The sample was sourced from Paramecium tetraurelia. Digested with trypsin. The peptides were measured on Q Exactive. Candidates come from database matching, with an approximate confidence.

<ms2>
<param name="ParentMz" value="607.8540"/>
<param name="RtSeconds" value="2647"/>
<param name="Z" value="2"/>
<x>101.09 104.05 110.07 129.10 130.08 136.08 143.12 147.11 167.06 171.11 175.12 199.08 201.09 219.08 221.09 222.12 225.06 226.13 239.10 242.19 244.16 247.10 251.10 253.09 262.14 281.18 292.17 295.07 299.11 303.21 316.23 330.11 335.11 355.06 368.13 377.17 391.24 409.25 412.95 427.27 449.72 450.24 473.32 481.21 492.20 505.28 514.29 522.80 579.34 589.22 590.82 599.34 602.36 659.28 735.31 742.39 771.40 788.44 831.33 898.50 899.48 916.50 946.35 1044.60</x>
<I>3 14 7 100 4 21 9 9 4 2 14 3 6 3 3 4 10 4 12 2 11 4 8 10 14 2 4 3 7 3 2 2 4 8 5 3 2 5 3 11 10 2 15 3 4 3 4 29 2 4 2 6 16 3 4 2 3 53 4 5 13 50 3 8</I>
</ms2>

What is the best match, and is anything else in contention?
GLKQWEGIKR
Estimated probability: 99%

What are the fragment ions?
a(2) 143.12, b(2) 171.11, y(1) 175.12, LK internal 242.19, y(2) 303.21, b(4)-H2O 409.25, b(4) 427.27, y(7)-NH3^2 450.24, y(4) 473.32, y(8)-NH3^2 514.29, y(8)^2 522.80, y(9)^2 579.34, prec-NH3^2 599.34, y(5) 602.36, b(6) 742.39, y(6) 788.44, y(7)-NH3 899.48, y(7) 916.50, y(8) 1044.60

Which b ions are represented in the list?
b2, b4 and b6.

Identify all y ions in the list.
y1, y2, y4, y5, y6, y7, y8 and y9.